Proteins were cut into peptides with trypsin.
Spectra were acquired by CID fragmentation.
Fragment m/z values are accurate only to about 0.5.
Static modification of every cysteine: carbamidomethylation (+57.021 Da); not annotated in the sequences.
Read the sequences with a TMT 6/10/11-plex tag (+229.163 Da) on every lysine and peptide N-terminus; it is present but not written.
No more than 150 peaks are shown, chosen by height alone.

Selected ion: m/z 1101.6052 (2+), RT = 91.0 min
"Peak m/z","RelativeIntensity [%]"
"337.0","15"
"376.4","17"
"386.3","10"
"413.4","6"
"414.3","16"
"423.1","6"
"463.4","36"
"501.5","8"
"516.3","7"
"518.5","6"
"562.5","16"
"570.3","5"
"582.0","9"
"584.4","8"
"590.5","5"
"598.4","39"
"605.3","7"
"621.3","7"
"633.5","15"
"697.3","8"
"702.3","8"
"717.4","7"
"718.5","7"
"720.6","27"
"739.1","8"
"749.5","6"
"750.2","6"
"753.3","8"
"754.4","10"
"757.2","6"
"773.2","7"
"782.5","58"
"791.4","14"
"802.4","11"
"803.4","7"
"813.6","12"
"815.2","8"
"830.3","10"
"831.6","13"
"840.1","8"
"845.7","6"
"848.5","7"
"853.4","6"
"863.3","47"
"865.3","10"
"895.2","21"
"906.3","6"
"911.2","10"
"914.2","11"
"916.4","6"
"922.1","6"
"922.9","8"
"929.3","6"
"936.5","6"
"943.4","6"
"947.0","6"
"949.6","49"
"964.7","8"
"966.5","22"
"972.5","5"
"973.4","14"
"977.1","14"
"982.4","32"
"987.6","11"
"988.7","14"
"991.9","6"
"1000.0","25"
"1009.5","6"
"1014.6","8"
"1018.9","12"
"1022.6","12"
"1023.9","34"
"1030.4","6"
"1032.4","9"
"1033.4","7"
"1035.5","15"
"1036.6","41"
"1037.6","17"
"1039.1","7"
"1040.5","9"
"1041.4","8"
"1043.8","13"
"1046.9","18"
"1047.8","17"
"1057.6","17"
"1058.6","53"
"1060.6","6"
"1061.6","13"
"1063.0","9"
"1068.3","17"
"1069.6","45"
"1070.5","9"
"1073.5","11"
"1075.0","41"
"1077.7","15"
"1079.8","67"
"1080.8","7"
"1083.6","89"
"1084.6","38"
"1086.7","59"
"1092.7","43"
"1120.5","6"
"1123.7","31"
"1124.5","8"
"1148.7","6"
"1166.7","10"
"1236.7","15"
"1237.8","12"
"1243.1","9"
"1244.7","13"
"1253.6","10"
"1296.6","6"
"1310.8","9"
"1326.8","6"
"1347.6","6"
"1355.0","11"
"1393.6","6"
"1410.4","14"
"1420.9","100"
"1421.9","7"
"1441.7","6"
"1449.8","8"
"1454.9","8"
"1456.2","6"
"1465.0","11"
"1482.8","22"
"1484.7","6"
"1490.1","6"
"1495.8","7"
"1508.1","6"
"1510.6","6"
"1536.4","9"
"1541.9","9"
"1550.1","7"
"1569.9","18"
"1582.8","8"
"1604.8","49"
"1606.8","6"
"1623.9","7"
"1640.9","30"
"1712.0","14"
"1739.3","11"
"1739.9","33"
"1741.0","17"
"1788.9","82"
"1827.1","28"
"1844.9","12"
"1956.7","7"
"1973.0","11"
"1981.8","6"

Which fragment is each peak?
mz,ion
376.4,y1
463.4,y2
562.5,y3
633.5,y4
720.6,y5
848.5,y6
949.6,y7
1036.6,y8
1123.7,y9
1236.7,y10
1420.9,y12
1604.8,y14
1788.9,y16
895.2,y16 2+
414.3,b2
598.4,b4
782.5,b6
966.5,b8
1079.8,b9
1166.7,b10
1253.6,b11
1482.8,b13
1569.9,b14
1640.9,b15
1739.9,b16
1827.1,b17
831.6,y6-NH3
1061.6,b9-H2O
1148.7,b10-H2O
1623.9,b15-NH3
386.3,a2
1326.8,a12
1454.9,a13
1712.0,a16
754.4,y13 2+ or a6
1092.7,parent-H2O 2+
1037.6,y8 isotope
1080.8,b9 isotope
1124.5,y9 isotope
1237.8,y10 isotope
1421.9,y12 isotope
1741.0,b16 isotope

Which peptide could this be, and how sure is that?
1. PSPSPSPSLSSTQSAVSK, 0.99

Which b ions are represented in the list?
b2, b4, b6, b8, b9, b10, b11, b13, b14, b15, b16 and b17.